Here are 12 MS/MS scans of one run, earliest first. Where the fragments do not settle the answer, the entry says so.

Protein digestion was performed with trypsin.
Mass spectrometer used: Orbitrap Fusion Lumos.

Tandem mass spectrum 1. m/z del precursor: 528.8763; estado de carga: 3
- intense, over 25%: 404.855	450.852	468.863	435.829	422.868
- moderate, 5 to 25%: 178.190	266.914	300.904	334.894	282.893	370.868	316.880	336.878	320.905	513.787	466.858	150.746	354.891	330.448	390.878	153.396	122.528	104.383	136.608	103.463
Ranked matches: no peptide assigned

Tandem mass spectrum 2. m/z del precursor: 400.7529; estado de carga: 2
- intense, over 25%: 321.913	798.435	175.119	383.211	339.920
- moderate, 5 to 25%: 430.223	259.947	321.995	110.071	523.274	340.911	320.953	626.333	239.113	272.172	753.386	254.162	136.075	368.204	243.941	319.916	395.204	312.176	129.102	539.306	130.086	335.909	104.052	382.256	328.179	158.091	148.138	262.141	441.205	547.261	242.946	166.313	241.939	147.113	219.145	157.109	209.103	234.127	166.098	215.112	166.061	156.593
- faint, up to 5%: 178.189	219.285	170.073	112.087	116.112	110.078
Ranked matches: unknown

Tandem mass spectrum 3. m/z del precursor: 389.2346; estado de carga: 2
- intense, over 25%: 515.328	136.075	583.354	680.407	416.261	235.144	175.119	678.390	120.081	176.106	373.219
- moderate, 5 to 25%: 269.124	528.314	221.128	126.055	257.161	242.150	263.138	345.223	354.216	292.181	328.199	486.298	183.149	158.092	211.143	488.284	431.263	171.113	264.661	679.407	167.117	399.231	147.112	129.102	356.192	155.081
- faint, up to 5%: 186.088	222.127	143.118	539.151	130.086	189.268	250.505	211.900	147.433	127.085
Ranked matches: {"VYVAAVR": "highly likely, 90%"}
Precursor mass error: +0.2 ppm
Annotated peaks:
  515.33 y5
  136.08 imm Y
  416.26 y4
  235.14 a2
  175.12 y1
  678.39 y6
  257.16 y2-17
  242.15 internal VAA
  263.14 b2
  345.22 y3
  328.20 y3-17
  158.09 y1-17
  171.11 internal VA
  399.23 y4-17
  143.12 internal VA-28

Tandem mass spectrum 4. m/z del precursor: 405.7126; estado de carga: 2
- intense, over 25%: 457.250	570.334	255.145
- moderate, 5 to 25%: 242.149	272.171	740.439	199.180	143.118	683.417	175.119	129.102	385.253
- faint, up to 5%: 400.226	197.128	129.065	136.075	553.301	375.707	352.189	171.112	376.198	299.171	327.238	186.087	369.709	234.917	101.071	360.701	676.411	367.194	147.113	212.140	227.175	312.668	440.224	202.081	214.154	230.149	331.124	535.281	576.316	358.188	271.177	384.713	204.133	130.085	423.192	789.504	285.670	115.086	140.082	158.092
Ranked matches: not identified

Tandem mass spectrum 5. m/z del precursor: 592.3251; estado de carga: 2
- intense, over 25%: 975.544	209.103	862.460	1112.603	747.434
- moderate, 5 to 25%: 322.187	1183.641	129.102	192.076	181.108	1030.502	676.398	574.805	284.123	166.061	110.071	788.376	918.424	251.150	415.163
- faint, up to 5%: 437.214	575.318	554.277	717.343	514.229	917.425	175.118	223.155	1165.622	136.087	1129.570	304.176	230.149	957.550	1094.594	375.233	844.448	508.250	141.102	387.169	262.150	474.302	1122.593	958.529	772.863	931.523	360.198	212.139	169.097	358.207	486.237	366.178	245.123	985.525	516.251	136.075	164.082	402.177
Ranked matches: unidentified

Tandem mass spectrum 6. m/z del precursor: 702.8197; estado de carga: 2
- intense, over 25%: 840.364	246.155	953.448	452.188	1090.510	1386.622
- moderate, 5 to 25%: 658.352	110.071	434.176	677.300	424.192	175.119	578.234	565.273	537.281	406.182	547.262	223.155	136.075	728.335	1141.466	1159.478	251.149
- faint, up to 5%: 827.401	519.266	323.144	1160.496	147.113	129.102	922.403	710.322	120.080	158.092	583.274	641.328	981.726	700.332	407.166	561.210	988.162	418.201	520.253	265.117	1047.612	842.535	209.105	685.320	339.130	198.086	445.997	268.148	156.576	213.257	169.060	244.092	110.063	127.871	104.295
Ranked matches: no confident match

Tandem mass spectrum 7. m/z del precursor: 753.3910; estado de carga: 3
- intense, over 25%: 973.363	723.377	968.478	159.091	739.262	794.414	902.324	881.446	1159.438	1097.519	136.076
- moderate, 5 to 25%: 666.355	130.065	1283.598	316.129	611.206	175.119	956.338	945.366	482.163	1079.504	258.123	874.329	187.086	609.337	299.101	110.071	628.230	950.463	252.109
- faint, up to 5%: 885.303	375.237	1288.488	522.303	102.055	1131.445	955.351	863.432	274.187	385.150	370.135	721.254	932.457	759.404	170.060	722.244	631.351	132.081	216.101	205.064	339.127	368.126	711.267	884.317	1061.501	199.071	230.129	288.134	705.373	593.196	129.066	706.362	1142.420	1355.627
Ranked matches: none found

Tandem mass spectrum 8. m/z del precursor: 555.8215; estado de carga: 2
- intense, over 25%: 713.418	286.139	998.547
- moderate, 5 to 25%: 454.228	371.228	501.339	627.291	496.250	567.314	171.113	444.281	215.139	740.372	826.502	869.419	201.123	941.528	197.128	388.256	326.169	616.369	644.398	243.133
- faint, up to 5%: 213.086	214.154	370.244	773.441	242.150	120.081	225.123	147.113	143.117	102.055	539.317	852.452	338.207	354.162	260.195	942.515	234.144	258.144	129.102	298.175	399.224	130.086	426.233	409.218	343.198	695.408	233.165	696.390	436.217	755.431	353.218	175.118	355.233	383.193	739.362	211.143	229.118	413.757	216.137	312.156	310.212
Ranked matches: no reliable match

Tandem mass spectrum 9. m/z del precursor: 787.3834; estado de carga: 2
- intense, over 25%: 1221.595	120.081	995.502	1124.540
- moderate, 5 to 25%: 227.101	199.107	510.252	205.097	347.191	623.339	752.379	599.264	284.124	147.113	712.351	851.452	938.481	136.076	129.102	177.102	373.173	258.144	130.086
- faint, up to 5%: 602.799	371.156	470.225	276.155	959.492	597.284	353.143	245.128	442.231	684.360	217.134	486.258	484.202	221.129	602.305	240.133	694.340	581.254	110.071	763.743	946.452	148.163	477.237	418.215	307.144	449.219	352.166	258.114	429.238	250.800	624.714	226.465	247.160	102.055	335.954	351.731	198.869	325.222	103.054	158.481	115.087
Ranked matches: unidentified

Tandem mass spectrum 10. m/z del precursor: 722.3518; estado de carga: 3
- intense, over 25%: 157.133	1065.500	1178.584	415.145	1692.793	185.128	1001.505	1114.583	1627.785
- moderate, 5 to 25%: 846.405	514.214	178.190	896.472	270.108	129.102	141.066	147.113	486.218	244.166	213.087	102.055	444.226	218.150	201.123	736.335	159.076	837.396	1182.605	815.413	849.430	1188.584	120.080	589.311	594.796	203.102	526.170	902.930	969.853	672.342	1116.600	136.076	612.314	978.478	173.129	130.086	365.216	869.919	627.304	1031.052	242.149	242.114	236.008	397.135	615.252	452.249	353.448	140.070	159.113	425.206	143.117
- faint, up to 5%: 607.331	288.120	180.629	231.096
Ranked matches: unknown

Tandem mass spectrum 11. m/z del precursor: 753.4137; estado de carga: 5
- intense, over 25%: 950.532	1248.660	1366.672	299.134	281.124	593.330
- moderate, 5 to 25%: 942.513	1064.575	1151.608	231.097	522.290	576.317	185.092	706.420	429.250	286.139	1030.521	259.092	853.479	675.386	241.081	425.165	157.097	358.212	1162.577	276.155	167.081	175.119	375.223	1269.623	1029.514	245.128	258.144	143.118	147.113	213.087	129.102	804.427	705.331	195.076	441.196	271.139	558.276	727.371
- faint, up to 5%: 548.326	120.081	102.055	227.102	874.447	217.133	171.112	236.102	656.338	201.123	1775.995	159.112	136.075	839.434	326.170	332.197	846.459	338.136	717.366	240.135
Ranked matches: unassigned

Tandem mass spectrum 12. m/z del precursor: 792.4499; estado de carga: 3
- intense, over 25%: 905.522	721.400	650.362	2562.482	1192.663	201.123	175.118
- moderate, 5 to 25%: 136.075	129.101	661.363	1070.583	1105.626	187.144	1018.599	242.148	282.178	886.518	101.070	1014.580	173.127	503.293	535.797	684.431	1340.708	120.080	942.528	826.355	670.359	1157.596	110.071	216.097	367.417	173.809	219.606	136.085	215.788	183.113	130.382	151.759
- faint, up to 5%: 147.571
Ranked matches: {"LSVGTNEKIQLSSLIAAFQVTR": "almost certain, 99%"}
Precursor mass error: +2.5 ppm
Annotated peaks:
  905.52 y8
  721.40 y6
  650.36 y5
  1192.66 y11
  201.12 b2
  175.12 y1
  1070.58 b10
  1105.63 y10
  1018.60 y9
  242.15 internal IQ
  282.18 b3-18
  101.07 imm Q
  173.13 a2
  503.29 y4
  535.80 b10^2
  1340.71 b13-17
  120.08 imm F
  942.53 b9
  670.36 b13-18^2
  216.10 internal TN
  183.11 b2-18